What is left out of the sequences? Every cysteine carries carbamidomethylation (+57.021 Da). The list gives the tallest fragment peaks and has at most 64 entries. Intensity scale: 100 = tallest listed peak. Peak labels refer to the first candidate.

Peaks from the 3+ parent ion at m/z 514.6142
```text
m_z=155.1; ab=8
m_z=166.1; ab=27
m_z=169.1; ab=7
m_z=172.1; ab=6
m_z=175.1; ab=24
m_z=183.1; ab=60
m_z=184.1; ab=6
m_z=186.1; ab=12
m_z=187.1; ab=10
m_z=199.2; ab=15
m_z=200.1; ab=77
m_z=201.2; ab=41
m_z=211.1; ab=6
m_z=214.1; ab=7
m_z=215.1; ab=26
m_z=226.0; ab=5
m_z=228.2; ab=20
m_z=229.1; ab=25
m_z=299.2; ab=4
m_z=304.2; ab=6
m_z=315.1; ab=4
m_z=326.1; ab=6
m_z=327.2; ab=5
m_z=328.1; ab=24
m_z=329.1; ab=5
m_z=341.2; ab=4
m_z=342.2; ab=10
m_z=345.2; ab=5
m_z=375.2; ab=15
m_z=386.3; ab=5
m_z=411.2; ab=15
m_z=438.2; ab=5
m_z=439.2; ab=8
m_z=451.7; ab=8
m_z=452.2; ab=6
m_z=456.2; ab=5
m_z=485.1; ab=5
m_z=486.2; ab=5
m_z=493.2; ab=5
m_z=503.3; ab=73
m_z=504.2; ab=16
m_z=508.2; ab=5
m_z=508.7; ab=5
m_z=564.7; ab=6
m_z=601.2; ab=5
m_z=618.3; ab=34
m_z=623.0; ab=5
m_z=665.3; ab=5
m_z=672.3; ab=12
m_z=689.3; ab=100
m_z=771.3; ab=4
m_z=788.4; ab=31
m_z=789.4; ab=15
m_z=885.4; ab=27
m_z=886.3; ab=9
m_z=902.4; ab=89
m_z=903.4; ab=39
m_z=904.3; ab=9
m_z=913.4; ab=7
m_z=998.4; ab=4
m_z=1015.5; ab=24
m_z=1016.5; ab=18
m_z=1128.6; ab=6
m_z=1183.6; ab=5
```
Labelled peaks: 175.1 y1; 885.4 y8; 998.4 y9; 215.1 b4^2+; 913.4 b9; 183.1 b2-H2O; 411.2 b4-H2O; 508.7 p-H2O^3+; 886.3 y8 M+1
Leading candidate: LSDIDLQAGNLNIR, 55%

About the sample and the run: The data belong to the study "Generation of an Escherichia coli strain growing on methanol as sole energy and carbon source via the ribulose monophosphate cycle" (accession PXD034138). Sample organism: Escherichia coli. The peptides result from digestion with trypsin. Mass spectrometer used: Orbitrap Fusion Lumos. Fragment tolerance: 0.5 m/z.